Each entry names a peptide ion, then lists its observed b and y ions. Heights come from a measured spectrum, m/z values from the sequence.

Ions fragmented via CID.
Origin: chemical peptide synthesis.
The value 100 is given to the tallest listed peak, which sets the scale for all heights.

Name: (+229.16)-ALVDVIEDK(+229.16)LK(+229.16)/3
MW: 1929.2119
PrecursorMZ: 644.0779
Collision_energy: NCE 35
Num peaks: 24
301.207 9 b1
376.276 14 y1
414.291 10 b2
423.812 100 y3++
481.326 19 y4++
489.360 10 y2
513.360 9 b3
545.847 8 y5++
602.389 8 y6++
628.387 51 b4
651.924 26 y7++
709.437 15 y8++
721.437 13 b9++
727.455 10 b5
758.971 18 y9++
777.979 55 b10++
815.513 19 y10++
840.539 6 b6
846.618 4 y3
961.645 3 y4
969.582 6 b7
1084.609 25 b8
1090.687 3 y5
1203.771 2 y6

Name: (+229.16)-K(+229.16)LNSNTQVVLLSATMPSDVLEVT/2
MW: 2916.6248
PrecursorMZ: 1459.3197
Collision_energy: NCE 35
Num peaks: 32
587.428 12 b1
700.512 7 b2
762.388 4 y7
814.555 3 b3
835.024 32 b11++
859.441 22 y8
878.540 21 b12++
901.587 4 b4
914.059 1 b13++
964.583 27 b14++
990.481 9 y9
1015.630 7 b5
1030.103 7 b15++
1116.678 9 b6
1162.566 3 y11
1179.659 25 b18++
1229.193 35 b19++
1244.736 53 b7
1249.598 7 y12
1285.735 10 b20++
1343.805 47 b8
1350.256 65 b21++
1399.791 97 b22++
1442.873 38 b9
1475.766 3 y14
1555.957 61 b10
1574.835 7 y15
1669.041 100 b11
1756.073 26 b12
1801.962 1 y17
1827.110 17 b13
1928.158 28 b14

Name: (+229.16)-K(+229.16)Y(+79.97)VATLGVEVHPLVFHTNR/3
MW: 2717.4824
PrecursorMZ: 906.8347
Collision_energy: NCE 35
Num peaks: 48
387.206 1 y6++
390.210 2 y3
415.733 3 b2++
443.748 2 y7++
465.267 4 b3++
492.275 14 y8++
500.785 4 b4++
527.268 4 y4
551.309 10 b5++
560.804 8 y9++
587.428 6 b1
607.851 13 b6++
610.338 6 y10++
636.362 37 b7++
674.337 16 y5
685.896 27 b8++
724.394 6 y12++
750.417 69 b9++
752.905 7 y13++
773.405 14 y6
799.952 68 b10++
809.447 11 y14++
830.458 7 b2
859.970 24 y15++
868.481 88 b11++
886.489 38 y7
895.489 18 y16++
929.526 4 b3
945.023 3 y17++
973.549 10 b13++
983.542 100 y8
1000.563 5 b4
1023.084 13 b14++
1066.538 1 y18++
1096.618 10 b15++
1101.611 2 b5
1120.601 41 y9
1165.147 4 b16++
1214.695 5 b6
1215.671 4 b17++
1219.669 10 y10
1271.717 5 b7
1272.693 9 b18++
1348.712 8 y11
1370.785 8 b8
1499.828 6 b9
1504.802 6 y13
1598.896 9 b10

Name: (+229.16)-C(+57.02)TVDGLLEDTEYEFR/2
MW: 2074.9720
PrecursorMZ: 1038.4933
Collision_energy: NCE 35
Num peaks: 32
322.187 7 y2
390.201 9 b1
451.230 2 y3
491.249 10 b2
544.730 2 y8++
590.317 10 b3
601.272 1 y9++
614.293 18 y4
657.814 1 y10++
686.325 1 y11++
705.344 97 b4
743.336 2 y5
762.365 14 b5
843.896 2 y14++
844.384 64 y6
875.449 24 b6
959.411 16 y7
988.534 23 b7
1088.453 12 y8
1117.576 14 b8
1201.537 15 y9
1232.603 44 b9
1314.621 4 y10
1333.651 3 b10
1371.643 100 y11
1462.693 12 b11
1486.670 14 y12
1585.738 6 y13
1625.757 4 b12
1686.786 7 y14
1754.799 8 b13
1901.868 4 b14

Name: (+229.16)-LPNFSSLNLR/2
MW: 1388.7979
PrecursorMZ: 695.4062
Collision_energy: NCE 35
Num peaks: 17
288.203 1 y2
343.254 38 b1
402.246 1 y3
515.330 2 y4
524.283 3 y9++
554.350 3 b3
602.362 3 y5
689.394 2 y6
701.418 1 b4
788.450 3 b5
836.462 3 y7
875.482 3 b6
950.505 2 y8
988.567 4 b7
1047.558 100 y9
1102.609 5 b8
1215.693 5 b9

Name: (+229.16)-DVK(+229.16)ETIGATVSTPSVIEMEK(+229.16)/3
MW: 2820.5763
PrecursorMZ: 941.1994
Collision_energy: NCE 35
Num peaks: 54
345.197 4 b1
376.276 15 y1
401.265 1 b3++
444.266 1 b2
465.787 7 b4++
489.281 3 y6++
505.318 9 y2
516.310 8 b5++
572.853 13 b6++
581.323 21 y8++
601.363 11 b7++
631.847 4 y9++
636.359 33 y3
675.363 2 y10++
687.406 46 b9++
724.897 2 y11++
736.940 52 b10++
765.401 23 y4
775.421 3 y12++
780.456 48 b11++
801.523 6 b3
810.939 5 y13++
830.980 30 b12++
839.450 3 y14++
878.485 33 y5
879.506 14 b13++
895.992 6 y15++
923.022 24 b14++
930.566 7 b4
946.516 2 y16++
972.556 11 b15++
977.554 8 y6
1011.037 3 y17++
1029.098 11 b16++
1031.614 4 b5
1064.586 9 y7
1093.620 18 b17++
1144.698 7 b6
1159.140 5 b18++
1161.639 100 y8
1189.666 3 y18++
1201.719 3 b7
1223.661 9 b19++
1239.200 5 y19++
1262.686 14 y9
1272.756 5 b8
1349.718 29 y10
1373.804 2 b9
1448.787 6 y11
1472.872 5 b10
1549.834 3 y12
1559.905 2 b11
1660.952 4 b12
1677.893 3 y14

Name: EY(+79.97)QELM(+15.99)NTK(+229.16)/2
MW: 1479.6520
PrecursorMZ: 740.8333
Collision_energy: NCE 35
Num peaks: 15
373.080 16 b2
376.276 55 y1
426.247 2 y5++
477.323 38 y2
501.138 9 b3
554.797 21 y7++
591.366 100 y3
630.181 13 b4
676.312 16 y8++
851.486 38 y5
890.300 25 b6
980.528 21 y6
1004.343 6 b7
1105.391 10 b8
1108.587 10 y7

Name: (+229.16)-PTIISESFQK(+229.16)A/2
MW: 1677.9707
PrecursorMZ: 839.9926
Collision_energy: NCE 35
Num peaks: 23
428.271 24 b2
447.313 13 y2
469.761 4 y6++
513.277 17 y7++
541.355 30 b3
569.819 7 y8++
575.371 15 y3
626.361 15 y9++
654.439 41 b4
676.885 17 y10++
722.440 20 y4
741.471 28 b5
795.469 37 b10++
809.472 100 y5
870.513 17 b6
938.514 13 y6
957.545 15 b7
1025.547 30 y7
1104.614 13 b8
1138.631 22 y8
1232.672 4 b9
1251.715 9 y9
1352.762 13 y10

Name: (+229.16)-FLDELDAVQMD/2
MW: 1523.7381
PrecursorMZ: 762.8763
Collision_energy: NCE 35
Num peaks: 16
265.085 15 y2
393.144 40 y3
490.323 4 b2
492.212 5 y4
563.249 7 y5
605.350 7 b3
678.276 15 y6
734.392 15 b4
791.360 3 y7
847.476 16 b5
920.403 1 y8
962.503 8 b6
1033.540 39 b7
1035.430 4 y9
1132.609 100 b8
1260.667 32 b9

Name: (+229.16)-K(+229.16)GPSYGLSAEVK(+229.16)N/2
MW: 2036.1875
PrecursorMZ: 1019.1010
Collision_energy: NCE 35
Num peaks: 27
490.319 4 y2
524.813 2 b6++
587.428 23 b1
589.387 7 y3
644.450 6 b2
660.390 2 b9++
718.430 3 y4
724.911 10 b10++
741.502 1 b3
774.445 5 b11++
789.467 7 y5
828.534 3 b4
876.499 6 y6
953.074 100 b12++
989.583 5 y7
991.598 12 b5
1046.604 5 y8
1048.619 5 b6
1161.703 9 b7
1209.668 3 y9
1248.735 5 b8
1296.700 1 y10
1319.772 6 b9
1393.752 3 y11
1448.815 17 b10
1450.774 18 y12
1547.883 10 b11

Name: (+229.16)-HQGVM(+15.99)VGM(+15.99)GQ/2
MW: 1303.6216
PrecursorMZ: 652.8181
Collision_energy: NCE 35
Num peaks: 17
351.133 7 y3
367.229 19 b1
399.710 7 b5++
408.155 19 y4
449.244 15 b6++
477.755 48 b7++
495.288 19 b2
507.223 22 y5
551.273 100 b8++
552.309 37 b3
579.784 93 b9++
798.413 41 b5
810.348 7 y8
897.481 70 b6
938.407 7 y9
954.503 19 b7
1158.560 4 b9

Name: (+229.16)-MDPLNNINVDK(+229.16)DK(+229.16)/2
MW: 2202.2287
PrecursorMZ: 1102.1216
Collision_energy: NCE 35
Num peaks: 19
361.211 5 b1
376.276 9 y1
476.238 56 b2
759.438 11 y9++
848.561 62 y3
864.506 100 y11++
914.460 48 b6
963.588 13 y4
1027.544 15 b7
1062.656 6 y5
1141.587 7 b8
1176.699 10 y6
1240.656 5 b9
1289.783 7 y7
1355.683 27 b10
1403.826 4 y8
1517.869 9 y9
1728.006 50 y11
1827.968 5 b12